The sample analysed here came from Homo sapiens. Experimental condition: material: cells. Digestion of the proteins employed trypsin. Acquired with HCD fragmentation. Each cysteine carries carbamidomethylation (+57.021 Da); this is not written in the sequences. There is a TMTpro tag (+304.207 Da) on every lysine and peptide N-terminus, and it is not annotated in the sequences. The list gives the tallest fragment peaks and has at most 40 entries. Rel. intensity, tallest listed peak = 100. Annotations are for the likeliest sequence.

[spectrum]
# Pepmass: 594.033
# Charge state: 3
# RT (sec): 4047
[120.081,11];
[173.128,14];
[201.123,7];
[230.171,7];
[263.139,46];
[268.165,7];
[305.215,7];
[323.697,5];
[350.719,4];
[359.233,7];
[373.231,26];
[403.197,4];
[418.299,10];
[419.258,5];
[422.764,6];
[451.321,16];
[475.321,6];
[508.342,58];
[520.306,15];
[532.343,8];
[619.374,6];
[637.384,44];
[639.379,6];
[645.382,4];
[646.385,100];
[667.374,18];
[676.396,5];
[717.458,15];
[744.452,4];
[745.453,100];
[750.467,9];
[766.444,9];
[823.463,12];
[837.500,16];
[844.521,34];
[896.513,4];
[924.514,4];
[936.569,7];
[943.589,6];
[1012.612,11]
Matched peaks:
646.385: b4
745.453: b5
508.342: y2
637.384: y3
844.521: b6
837.500: y5
451.321: y1
717.458: a5
173.128: internal SL-CO
1012.612: b8-H2O
418.299: b1
750.467: y4
532.343: b3
305.215: whole tag
201.123: internal SL
936.569: y6
619.374: y3-H2O
475.321: b2
943.589: b7
419.258: y5++
Peptide: LGGNVVVSLEGK
How sure: 99%
Modified residues: only the fixed ones; Formula: C67[13C]14H140N16[15N]4O23; Theoretical neutral mass: 1779.0751 Da; Intensity explained: 70%; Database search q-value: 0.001; Source protein: Cofilin-2 (CFL2, Q9Y281); Position in protein: 153-164; Residues the ladder does not order: none